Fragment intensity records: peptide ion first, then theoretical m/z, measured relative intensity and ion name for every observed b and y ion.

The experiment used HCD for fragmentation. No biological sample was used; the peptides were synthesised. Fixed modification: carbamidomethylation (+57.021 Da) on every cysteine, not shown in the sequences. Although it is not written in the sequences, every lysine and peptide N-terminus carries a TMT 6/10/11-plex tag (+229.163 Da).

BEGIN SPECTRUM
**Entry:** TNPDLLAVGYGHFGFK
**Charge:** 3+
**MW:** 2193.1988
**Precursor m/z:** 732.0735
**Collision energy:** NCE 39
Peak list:
1) 331.218 -> I=8 = b1
2) 376.276 -> I=45 = y1
3) 432.750 -> I=21 = y5++
4) 445.261 -> I=23 = b2
5) 461.261 -> I=8 = y6++
6) 523.344 -> I=18 = y2
7) 542.314 -> I=2 = b3
8) 542.792 -> I=5 = y7++
9) 571.303 -> I=9 = y8++
10) 580.366 -> I=100 = y3
11) 620.837 -> I=5 = y9++
12) 656.356 -> I=6 = y10++
13) 657.341 -> I=66 = b4
14) 727.434 -> I=81 = y4
15) 734.393 -> I=8 = b12++
16) 770.425 -> I=68 = b5
17) 807.927 -> I=4 = b13++
18) 864.493 -> I=11 = y5
19) 883.509 -> I=34 = b6
20) 921.514 -> I=18 = y6
21) 954.546 -> I=44 = b7
22) 1053.614 -> I=14 = b8
23) 1084.578 -> I=6 = y7
24) 1110.636 -> I=15 = b9
25) 1141.599 -> I=16 = y8
26) 1240.668 -> I=6 = y9
27) 1273.699 -> I=5 = b10
28) 1311.705 -> I=4 = y10
29) 1330.720 -> I=10 = b11
END SPECTRUM

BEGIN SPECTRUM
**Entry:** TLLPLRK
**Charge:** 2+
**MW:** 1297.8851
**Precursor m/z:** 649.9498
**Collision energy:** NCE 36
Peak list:
1) 331.218 -> I=42 = b1
2) 371.760 -> I=17 = y4++
3) 376.276 -> I=100 = y1
4) 428.303 -> I=6 = y5++
5) 444.302 -> I=60 = b2
6) 462.316 -> I=13 = b6++
7) 484.845 -> I=16 = y6++
8) 557.386 -> I=98 = b3
9) 742.514 -> I=77 = y4
10) 767.523 -> I=12 = b5
11) 855.598 -> I=31 = y5
12) 923.624 -> I=30 = b6
13) 968.682 -> I=53 = y6
END SPECTRUM

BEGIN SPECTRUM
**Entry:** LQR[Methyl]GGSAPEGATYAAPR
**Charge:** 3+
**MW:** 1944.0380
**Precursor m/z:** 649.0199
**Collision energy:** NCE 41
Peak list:
1) 172.108 -> I=2 = y3++
2) 175.119 -> I=30 = y1
3) 272.172 -> I=38 = y2
4) 289.158 -> I=1 = y5++
5) 321.218 -> I=7 = b3++
6) 343.209 -> I=19 = y3
7) 343.254 -> I=19 = b1
8) 349.729 -> I=3 = b4++
9) 378.240 -> I=5 = b5++
10) 414.246 -> I=34 = y4
11) 421.756 -> I=21 = b6++
12) 457.274 -> I=33 = b7++
13) 471.313 -> I=21 = b2
14) 505.801 -> I=8 = b8++
15) 516.759 -> I=10 = y10++
16) 570.322 -> I=53 = b9++
17) 577.309 -> I=35 = y5
18) 598.833 -> I=70 = b10++
19) 634.351 -> I=100 = b11++
20) 678.357 -> I=36 = y6
21) 684.875 -> I=84 = b12++
22) 737.873 -> I=3 = y15++
23) 749.394 -> I=15 = y7
24) 766.407 -> I=19 = b13++
25) 801.925 -> I=17 = b14++
26) 806.416 -> I=77 = y8
27) 837.444 -> I=4 = b15++
28) 842.505 -> I=6 = b6
29) 885.970 -> I=15 = b16++
30) 913.542 -> I=16 = b7
31) 935.458 -> I=40 = y9
32) 1032.511 -> I=61 = y10
33) 1103.548 -> I=8 = y11
34) 1139.637 -> I=4 = b9
35) 1190.580 -> I=4 = y12
36) 1196.658 -> I=4 = b10
37) 1247.601 -> I=5 = y13
38) 1267.696 -> I=3 = b11
39) 1304.623 -> I=17 = y14
40) 1368.743 -> I=4 = b12
END SPECTRUM